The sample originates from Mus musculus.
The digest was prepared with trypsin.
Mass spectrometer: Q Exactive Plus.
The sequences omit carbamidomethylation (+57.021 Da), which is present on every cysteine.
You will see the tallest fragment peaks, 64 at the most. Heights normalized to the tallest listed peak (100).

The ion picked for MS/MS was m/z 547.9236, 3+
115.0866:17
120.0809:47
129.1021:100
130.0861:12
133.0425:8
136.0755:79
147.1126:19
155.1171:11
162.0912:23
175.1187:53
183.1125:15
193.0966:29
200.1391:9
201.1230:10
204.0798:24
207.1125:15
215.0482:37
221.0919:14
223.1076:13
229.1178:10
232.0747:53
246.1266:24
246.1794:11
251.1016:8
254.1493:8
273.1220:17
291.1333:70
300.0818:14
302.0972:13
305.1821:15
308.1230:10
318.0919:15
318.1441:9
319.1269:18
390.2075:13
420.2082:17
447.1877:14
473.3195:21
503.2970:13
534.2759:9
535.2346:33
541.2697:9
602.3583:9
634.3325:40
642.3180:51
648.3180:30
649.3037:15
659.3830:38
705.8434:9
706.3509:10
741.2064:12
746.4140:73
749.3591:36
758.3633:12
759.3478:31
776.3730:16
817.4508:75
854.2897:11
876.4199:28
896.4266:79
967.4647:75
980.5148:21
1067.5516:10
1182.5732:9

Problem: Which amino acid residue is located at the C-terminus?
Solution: Arginine, R.

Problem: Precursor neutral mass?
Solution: That works out to 1640.749 Da: (m/z − 1.00728) × 3.

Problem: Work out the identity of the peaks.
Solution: 136.08 Y immonium | 817.45 y8 | 746.41 y7 | 175.12 y1 | 232.07 b2 | 659.38 y6 | 204.08 a2 | 473.32 y4 | 980.51 y9 | 318.09 internal DDS | 649.30 y12++ | 300.08 internal DDS-H2O | 706.35 y13++ iso1 | 1067.55 y10 | 534.28 y10++ | 602.36 y5 | 200.14 y3-NH3++ | 705.84 y13++ | 1182.57 y11 | 133.04 C(cam) immonium

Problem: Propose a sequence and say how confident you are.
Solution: ACLDDSYASGEGLKR
Match probability: 0.99